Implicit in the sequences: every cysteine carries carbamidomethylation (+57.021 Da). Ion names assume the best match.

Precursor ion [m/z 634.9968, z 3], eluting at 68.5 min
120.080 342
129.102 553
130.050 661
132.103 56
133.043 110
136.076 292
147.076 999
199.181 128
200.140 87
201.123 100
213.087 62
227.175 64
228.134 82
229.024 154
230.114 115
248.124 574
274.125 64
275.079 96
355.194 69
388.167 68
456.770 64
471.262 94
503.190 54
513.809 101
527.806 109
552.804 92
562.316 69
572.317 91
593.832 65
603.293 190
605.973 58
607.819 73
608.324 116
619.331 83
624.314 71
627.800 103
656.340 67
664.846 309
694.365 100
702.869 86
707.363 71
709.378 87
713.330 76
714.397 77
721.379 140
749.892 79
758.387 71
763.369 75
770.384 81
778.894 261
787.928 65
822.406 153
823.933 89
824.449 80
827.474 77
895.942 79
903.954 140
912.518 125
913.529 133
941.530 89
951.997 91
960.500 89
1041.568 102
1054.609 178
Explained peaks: 147.076 is y1+ +Q, 248.124 is y2+ +T, 200.140 is b2+ +KA, 714.397 is b6+, 827.474 is b7+ +L, 941.530 is b8+ +N, 471.262 is b8++, 1054.609 is b9+ +L, 527.806 is b9++, 607.819 is b10++ +C, 664.846 is b11++ +N, 721.379 is b12++ +I, 778.894 is b13++ +D, 130.050 is y1-NH3+, 230.114 is y2-H2O+, 656.340 is b11-NH3++, 770.384 is b13-NH3++, 913.529 is a8+, 951.997 is p++, 201.123 is internal VT, 228.134 is internal LN, 275.079 is internal CN, 388.167 is internal NLC, 503.190 is internal CNID, 133.043 is Imm-C(cam), 136.076 is Imm-Y
Top hit: KAIYHTLNLCNIDVTQ, probability 0.99
Molecular formula: C83H135N23O26S | Precursor mass error: +0.9 ppm | Matched intensity: 55% | From protein: V-type proton ATPase 116 kDa subunit a 1 (ATP6V0A1, Q93050) | Location: 301-316 | Species: Homo sapiens | Order taken from the database: K1-A2, I3-T6

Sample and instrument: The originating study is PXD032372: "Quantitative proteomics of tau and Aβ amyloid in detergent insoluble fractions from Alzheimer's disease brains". Sample: Homo sapiens. Sample conditions: material: frontal cortex; clinical group: Alzheimer's disease. The enzyme used for digestion was Lys-N. Spectra from Orbitrap Eclipse, fragmentation method HCD.